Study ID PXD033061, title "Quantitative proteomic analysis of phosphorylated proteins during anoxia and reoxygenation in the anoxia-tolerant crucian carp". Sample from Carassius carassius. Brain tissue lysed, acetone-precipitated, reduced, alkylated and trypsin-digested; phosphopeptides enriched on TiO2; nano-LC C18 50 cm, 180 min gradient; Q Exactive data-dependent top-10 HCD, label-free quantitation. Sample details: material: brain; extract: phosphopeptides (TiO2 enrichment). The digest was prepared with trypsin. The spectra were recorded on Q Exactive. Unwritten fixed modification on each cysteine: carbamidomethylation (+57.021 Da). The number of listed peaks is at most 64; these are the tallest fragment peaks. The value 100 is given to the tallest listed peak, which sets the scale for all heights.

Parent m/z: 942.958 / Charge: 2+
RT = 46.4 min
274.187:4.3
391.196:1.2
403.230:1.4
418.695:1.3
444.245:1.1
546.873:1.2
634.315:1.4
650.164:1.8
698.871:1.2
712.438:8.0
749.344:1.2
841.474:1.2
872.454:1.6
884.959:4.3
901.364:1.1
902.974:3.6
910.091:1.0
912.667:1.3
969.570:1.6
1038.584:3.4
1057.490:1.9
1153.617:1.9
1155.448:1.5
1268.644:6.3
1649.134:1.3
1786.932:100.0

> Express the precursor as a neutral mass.
Using (m/z − 1.00728) × 2, the mass is 1883.901 Da.

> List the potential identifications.
AAFTKDDS[Phospho]KEPIVEVR
Confidence: 99%

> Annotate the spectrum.
y6 712.438
y11-H3PO4 1268.644
y2 274.187
y9-H3PO4 1038.584
y10-H3PO4 1153.617
y8 969.570
b6 634.315
y3 403.230
b7 749.344
b4 391.196
y12-H3PO4++ 698.871
y7 841.474

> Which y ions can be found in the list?
y2, y3, y6, y7 and y8.